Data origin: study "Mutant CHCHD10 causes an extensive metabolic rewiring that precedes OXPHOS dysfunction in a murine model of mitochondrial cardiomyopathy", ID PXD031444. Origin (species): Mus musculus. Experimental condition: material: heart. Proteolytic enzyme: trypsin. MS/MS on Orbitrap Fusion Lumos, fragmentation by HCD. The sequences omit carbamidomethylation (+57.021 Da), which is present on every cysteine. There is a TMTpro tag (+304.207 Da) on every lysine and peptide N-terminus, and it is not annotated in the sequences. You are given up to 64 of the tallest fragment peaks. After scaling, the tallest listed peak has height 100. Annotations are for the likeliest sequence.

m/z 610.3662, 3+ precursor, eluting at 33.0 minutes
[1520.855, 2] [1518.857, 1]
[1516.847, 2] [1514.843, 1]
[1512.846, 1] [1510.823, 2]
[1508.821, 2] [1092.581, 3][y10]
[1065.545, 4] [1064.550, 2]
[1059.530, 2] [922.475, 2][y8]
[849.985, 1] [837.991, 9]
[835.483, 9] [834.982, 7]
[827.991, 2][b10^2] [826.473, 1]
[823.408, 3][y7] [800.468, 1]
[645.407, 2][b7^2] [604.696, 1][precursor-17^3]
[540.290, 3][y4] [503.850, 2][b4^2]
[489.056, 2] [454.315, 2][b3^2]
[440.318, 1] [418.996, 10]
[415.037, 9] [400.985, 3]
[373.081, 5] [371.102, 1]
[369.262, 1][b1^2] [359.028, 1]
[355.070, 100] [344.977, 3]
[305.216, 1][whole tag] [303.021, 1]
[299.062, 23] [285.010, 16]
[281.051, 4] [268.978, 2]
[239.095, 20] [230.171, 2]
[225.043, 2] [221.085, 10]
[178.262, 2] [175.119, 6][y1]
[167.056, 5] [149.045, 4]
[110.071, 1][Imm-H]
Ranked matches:
  KGLVGPELHDR (90%)
Calculated mass: 1828.0816 Da; Precursor mass error: -2.6 ppm; Matched intensity: 9%; Backbone bonds with an ion: 5 of 10; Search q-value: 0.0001; Protein: Plectin (Plec, Q9QXS1); Location: 3894-3904; Observed mass: 1828.077 Da; Order taken from the database: G2-L3, G5-E7, L8-D10